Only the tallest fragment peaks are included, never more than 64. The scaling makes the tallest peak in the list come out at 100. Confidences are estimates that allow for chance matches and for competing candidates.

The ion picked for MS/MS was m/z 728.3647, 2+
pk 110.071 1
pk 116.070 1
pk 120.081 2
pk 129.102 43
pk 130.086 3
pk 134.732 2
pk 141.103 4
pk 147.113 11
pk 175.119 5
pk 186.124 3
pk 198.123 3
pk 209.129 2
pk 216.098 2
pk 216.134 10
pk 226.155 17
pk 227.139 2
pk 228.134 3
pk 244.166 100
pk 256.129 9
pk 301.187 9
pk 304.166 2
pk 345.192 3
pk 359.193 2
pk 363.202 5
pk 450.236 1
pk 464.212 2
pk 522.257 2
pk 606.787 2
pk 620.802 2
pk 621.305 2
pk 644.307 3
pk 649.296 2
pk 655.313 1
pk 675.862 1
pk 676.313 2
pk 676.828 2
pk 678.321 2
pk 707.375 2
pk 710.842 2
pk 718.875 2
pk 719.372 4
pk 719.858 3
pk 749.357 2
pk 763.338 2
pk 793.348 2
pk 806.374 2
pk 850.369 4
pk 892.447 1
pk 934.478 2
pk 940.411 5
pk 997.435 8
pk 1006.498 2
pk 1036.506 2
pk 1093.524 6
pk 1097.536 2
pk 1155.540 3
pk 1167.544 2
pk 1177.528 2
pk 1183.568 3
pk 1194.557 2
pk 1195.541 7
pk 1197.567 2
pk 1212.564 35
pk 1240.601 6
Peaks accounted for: 120.081 [Imm-F] | 129.102 [y1-H2O] | 130.086 [y1-NH3] | 147.113 [y1] | 198.123 [b2-H2O] | 216.134 [b2] | 226.155 [y2-H2O] | 227.139 [y2-NH3] | 244.166 [y2] | 345.192 [b3-H2O] | 359.193 [y3] | 363.202 [b3] | 450.236 [b4] | 464.212 [int(K[Carbamidomethyl]YD)] | 522.257 [y4] | 606.787 [b10^2] | 620.802 [y10^2] | 621.305 [y10^2 13C] | 655.313 [b11^2] | 678.321 [b6] | 707.375 [y5] | 719.858 [prec-NH3^2] | 749.357 [b7] | 892.447 [y7] | 934.478 [b8] | 1006.498 [y8] | 1093.524 [y9] | 1097.536 [b9] | 1194.557 [b10-H2O] | 1195.541 [b10-NH3] | 1212.564 [b10] | 1240.601 [y10]
Hits:
* SKFSNNAK[Carbamidomethyl]YDPK: fairly confident
Modifications: carbamidomethylation on K8; Elemental formula: C64H98N18O21; Theoretical neutral mass: 1454.7154 Da; Mass error: -0.4 ppm; Explained intensity: 75%; Bonds covered: 10 of 11; Source protein: Autotaxin (ENPP2, Q13822); Protein positions: 395-406; Species: Homo sapiens

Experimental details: The sample comes from Homo sapiens. Sample details: strain: LN308 glioblastoma cell line; material: conditioned medium (secretome); medium: serum-free DMEM; extract: ethanol-precipitated proteins, tryptic digest. Enzyme: trypsin. Spectra were acquired by HCD fragmentation; the instrument was Q Exactive.